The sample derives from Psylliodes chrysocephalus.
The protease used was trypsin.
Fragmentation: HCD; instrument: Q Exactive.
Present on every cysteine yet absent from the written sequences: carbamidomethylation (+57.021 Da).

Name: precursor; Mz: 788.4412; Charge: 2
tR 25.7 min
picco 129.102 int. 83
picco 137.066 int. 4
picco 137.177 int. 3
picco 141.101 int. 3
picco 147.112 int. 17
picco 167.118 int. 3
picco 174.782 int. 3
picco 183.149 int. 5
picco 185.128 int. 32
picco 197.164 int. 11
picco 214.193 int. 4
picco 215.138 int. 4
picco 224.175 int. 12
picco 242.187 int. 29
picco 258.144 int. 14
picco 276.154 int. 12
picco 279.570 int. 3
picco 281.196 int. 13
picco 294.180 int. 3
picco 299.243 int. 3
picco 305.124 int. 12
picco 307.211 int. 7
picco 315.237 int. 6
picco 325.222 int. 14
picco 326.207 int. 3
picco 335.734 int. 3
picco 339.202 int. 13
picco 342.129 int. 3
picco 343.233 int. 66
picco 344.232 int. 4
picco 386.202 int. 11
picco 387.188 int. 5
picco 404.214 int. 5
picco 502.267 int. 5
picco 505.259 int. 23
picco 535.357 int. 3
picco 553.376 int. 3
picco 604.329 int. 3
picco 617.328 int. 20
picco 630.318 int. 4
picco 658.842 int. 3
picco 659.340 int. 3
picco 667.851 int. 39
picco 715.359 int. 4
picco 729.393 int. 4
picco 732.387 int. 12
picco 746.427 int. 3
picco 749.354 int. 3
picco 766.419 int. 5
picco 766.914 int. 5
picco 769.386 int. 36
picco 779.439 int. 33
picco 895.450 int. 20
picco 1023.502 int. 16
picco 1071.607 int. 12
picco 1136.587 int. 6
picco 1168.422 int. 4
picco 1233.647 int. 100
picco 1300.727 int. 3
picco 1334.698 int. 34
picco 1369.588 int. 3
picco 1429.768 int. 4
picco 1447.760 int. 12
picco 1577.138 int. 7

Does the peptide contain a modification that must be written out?
No reportable modification.

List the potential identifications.
KLTPLQYQVTQEK
Estimated confidence: 99%
Close rivals: nothing close

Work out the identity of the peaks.
y1-H2O = 129.102, y1 = 147.112, a2 = 214.193, internal-LT = 215.138, b2-H2O = 224.175, b2 = 242.187, y2-H2O = 258.144, y2 = 276.154, a3 = 315.237, b3-H2O = 325.222, b3-NH3 = 326.207, internal-PLQ = 339.202, b3 = 343.233, y3-H2O = 386.202, y3-NH3 = 387.188, y3 = 404.214, internal-PLQY = 502.267, y4 = 505.259, b5-H2O = 535.357, b5 = 553.376, y5 = 604.329, y10++ = 617.328, y11-H2O++ = 658.842, y11-NH3++ = 659.340, y11++ = 667.851, y6-NH3 = 715.359, internal-PLQYQV = 729.393, y6 = 732.387, precursor-H2O++ = 779.439, y7 = 895.450, y8 = 1023.502, b9 = 1071.607, y9 = 1136.587, y10 = 1233.647, b11 = 1300.727, y11 = 1334.698, b12 = 1429.768, y12 = 1447.760

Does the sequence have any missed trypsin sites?
It contains 1, located after K1.